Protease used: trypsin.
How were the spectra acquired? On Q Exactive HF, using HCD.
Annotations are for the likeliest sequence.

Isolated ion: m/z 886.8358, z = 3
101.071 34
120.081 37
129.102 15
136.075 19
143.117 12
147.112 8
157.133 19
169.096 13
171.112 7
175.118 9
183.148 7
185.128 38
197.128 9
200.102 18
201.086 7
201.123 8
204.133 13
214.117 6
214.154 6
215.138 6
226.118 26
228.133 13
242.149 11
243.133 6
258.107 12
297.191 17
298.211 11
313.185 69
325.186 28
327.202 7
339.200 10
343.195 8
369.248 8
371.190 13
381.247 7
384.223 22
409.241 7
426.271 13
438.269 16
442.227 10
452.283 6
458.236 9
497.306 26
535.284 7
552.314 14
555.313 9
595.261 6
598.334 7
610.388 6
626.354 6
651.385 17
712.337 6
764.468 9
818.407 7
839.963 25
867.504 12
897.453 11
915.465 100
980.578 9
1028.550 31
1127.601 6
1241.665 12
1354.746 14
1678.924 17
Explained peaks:
147.112,y1 +K
204.133,y2 +G
598.334,y6
818.407,y8 +GY
915.465,y9 +P
458.236,y9++
1028.550,y10 +L
1241.665,y12 +NV
1354.746,y13 +L
1678.924,y17
839.963,y17++
185.128,b2 +IA
313.185,b3 +Q
426.271,b4 +L
497.306,b5 +A
610.388,b6 +I
980.578,b10
129.102,y1-H2O
897.453,y9-H2O
555.313,y11-H2O++
409.241,b4-NH3
157.133,a2
143.117,internal GI-CO
169.096,internal PA
171.112,internal GI
200.102,internal AQ
201.086,internal EA
201.123,internal TV
214.117,internal NV
214.154,internal QL-CO
215.138,internal IE-CO
226.118,internal PAG
228.133,internal LN
242.149,internal QL
243.133,internal IE
258.107,internal EAG
298.211,internal LAI
325.186,internal PAGV
327.202,internal VLN
339.200,internal AGIP
371.190,internal IEAG
384.223,internal AQLA
438.269,internal PAGVL
552.314,internal PAGVLN
101.071,Imm-Q
136.075,Imm-Y
Putative peptide: IAQLAIEAGIPAGVLNVLPGYGHTVGK
Certainty: very high
Also possible: -
PTMs: none; Calculated monoisotopic mass: 2657.4905 Da; Precursor mass error: -1.8 ppm; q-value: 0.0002; Precursor neutral mass: 2657.486 Da; Stretches of unproven order: I1-A2, E7-I10, P11-V14, N16-V17, G20-Y21, G22-V25